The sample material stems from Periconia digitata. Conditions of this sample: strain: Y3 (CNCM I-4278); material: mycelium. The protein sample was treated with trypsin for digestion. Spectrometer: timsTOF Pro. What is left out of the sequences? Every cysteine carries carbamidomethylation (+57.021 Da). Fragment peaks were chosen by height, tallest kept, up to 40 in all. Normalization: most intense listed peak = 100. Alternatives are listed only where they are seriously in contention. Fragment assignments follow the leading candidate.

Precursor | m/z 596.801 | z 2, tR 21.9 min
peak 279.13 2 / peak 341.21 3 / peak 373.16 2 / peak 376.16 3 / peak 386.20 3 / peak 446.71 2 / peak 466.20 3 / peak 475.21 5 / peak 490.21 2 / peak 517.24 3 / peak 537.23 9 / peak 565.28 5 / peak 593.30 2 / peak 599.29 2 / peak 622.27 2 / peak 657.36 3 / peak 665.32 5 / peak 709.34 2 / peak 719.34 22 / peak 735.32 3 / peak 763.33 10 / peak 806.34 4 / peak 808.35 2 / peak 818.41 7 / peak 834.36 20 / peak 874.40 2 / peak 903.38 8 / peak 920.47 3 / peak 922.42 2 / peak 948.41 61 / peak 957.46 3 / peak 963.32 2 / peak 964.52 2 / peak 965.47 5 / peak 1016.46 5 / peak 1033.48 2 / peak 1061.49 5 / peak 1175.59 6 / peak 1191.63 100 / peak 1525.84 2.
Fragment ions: {"b10": 948.41, "b9": 834.36, "b8": 763.33, "b6": 537.23, "b11": 1061.49, "b5": 466.20, "b8-H2O++": 373.16, "y10-NH3": 1033.48}
Proposed sequence: AAADHAPEANIL
Estimated confidence: almost certain
Other candidates: none in contention
Modified residues: none
Formula: C51H81N15O18
Bonds covered: 6 of 11
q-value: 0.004
Protein's organism: Periconia digitata
Neutral mass: 1191.587 Da
Residues the ladder does not order: A1-H5, P7-E8